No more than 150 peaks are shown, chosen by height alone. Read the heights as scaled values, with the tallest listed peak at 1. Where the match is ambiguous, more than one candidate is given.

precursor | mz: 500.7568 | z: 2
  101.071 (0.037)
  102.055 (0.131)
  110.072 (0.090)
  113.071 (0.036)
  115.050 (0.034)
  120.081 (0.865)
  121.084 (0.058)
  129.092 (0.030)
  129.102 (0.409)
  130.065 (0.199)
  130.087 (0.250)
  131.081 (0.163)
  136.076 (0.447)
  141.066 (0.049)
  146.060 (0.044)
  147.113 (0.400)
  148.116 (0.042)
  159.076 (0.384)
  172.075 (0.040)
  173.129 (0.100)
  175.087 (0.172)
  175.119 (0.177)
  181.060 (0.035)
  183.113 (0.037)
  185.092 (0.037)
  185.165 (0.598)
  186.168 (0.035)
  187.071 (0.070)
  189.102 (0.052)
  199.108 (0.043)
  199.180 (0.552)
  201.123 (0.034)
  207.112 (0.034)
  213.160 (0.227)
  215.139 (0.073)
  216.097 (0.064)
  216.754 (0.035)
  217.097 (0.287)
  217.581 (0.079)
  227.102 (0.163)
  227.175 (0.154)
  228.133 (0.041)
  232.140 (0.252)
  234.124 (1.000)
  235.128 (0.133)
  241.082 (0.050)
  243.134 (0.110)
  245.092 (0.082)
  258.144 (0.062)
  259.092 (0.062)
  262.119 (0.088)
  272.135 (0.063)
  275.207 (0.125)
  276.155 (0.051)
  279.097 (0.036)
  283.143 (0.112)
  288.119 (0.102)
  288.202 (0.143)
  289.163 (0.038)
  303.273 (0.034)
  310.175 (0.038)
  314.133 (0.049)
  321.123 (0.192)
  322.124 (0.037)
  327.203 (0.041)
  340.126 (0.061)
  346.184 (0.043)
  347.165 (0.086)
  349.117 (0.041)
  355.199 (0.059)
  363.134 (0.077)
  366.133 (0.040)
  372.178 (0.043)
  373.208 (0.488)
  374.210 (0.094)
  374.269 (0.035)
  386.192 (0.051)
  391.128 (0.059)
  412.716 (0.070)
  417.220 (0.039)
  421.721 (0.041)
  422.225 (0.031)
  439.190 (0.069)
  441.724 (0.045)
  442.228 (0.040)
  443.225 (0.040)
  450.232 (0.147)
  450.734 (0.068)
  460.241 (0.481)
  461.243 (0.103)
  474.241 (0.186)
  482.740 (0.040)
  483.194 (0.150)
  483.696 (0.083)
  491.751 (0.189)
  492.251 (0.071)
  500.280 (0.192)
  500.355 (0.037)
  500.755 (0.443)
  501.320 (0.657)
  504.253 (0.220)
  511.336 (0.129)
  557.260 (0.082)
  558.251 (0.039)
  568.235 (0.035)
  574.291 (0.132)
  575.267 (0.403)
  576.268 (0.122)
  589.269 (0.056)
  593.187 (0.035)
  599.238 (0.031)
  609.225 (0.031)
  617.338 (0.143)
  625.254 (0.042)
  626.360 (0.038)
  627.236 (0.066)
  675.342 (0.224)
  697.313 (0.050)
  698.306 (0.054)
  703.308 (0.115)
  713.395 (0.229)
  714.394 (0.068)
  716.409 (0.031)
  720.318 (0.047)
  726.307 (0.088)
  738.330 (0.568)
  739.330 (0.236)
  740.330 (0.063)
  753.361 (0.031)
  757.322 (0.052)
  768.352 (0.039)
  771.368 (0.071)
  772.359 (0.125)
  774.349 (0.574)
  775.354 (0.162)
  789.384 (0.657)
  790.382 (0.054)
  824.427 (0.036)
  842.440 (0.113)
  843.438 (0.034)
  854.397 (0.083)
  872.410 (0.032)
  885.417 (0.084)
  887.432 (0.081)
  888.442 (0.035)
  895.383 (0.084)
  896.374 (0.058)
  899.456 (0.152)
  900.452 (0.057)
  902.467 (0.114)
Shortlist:
1. TGESDHVKK 0.99
Chemical formula: C41H69N13O16
Calculated monoisotopic mass: 999.4985 Da
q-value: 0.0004
Precursor neutral mass: 999.499 Da
Specificity: one end was not made by the enzyme
Residues the ladder does not order: none
Fragment ions: immonium E = 102.055, immonium H = 110.072, y1-H2O = 129.102, y1-NH3 = 130.087, a2 = 131.081, b2-H2O = 141.066, y1 = 147.113, y1 isotope = 148.116, b2 = 159.076, y2 = 275.207, b3 = 288.119, y7-H2O++ = 412.716, y7++ = 421.721, y7++ isotope = 422.225, y8-NH3++ = 441.724, y8-NH3++ isotope = 442.228, y8++ = 450.232, y8++ isotope = 450.734, precursor-H2O++ = 491.751, precursor-H2O++ isotope = 492.251, precursor++ = 500.755, y4 = 511.336, a6 = 599.238, b6-H2O = 609.225, y5 = 626.360, b6 = 627.236, a7 = 698.306, y6 = 713.395, y6 isotope = 714.394, b7 = 726.307, y7-H2O = 824.427, y7 = 842.440, y7 isotope = 843.438, b8 = 854.397, y8 = 899.456, y8 isotope = 900.452

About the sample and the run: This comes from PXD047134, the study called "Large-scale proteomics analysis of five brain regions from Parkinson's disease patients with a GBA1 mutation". Sample origin: Homo sapiens. The sample: material: brain tissue; clinical group: idiopathic Parkinson's disease. Cleavage enzyme: trypsin. How were the spectra acquired? On Q Exactive HF, using HCD.